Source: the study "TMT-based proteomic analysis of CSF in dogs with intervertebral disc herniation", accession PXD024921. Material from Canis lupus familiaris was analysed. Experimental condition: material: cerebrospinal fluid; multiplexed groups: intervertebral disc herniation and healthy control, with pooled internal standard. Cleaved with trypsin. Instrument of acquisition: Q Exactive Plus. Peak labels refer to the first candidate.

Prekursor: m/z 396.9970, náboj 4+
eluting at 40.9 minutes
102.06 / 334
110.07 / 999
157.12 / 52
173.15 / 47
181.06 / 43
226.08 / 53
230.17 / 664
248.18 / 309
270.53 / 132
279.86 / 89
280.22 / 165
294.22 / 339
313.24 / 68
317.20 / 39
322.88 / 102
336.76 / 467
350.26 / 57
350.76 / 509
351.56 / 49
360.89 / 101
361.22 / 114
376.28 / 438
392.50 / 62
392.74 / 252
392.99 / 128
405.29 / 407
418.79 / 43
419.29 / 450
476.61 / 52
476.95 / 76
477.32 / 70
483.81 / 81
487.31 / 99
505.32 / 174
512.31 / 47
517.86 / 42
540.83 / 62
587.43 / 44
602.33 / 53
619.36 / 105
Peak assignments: 376.28 -> y1 +K[TMT6plex] | 505.32 -> y2 +E | 619.36 -> y3 +N | 587.43 -> b1 +[TMT6plex]-K[TMT6plex] | 294.22 -> b1++ | 350.76 -> b2++ +I | 419.29 -> b3++ +H | 279.86 -> b3+++ | 483.81 -> b4++ +E | 322.88 -> b4+++ | 540.83 -> b5++ +N | 360.89 -> b5+++ | 487.31 -> y2-H2O | 602.33 -> y3-NH3 | 392.50 -> p-H2O++++ | 392.74 -> p-NH3++++ | 102.06 -> E immonium | 110.07 -> H immonium | 230.17 -> intact tag | 361.22 -> b5+++ M+1 | 392.99 -> p-NH3++++ M+1
Candidate peptides:
#1 [TMT6plex]-K[TMT6plex]IHENEK[TMT6plex] (very strong, 98%)
Mods: a TMT 6/10/11-plex tag on the N-terminus, a TMT 6/10/11-plex tag on K1 and a TMT 6/10/11-plex tag on K7 | Calculated mass: 1583.9604 Da | Matched intensity: 70% | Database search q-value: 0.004 | Precursor neutral mass: 1583.959 Da | Order not fixed by the main ion series: none